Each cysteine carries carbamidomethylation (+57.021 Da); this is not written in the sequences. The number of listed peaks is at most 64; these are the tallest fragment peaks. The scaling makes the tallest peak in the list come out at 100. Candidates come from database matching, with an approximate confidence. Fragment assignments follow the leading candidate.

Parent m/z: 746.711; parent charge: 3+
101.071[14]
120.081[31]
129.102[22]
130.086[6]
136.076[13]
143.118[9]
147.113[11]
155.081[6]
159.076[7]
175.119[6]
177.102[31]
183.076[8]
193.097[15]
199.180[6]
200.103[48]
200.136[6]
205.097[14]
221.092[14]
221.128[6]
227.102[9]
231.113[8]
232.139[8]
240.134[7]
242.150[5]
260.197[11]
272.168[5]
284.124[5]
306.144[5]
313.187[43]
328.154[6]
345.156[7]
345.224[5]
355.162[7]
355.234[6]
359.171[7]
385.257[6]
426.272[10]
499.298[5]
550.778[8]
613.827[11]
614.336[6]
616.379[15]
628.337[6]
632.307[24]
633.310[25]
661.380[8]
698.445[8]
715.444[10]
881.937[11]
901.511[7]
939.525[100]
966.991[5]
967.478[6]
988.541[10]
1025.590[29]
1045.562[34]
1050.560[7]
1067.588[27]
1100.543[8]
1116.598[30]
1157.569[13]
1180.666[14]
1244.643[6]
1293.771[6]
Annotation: y1 +K (147.11), y2 +L (260.20), y6 (698.45), y9 +PET (1025.59), y15++ (881.94), y17++ +GI (966.99), b2 +GF (205.10), b3 +T (306.14), y1-H2O (129.10), y1-NH3 (130.09), b4-H2O (345.16), a2 (177.10), imm. F (120.08), imm. Y (136.08)
Interpretation: GFTGIDSDYEKPETPELVLK
Probability correct: 0.90
Modifications: none
Elemental formula: C101H156N22O35
Explained intensity: 23%
Bond coverage: 7 of 19

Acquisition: This one is from Equus caballus. Conditions of this sample: material: embryo (conceptus). The protein sample was treated with trypsin for digestion. Instrument used: Q Exactive HF. Fragmentation used: HCD.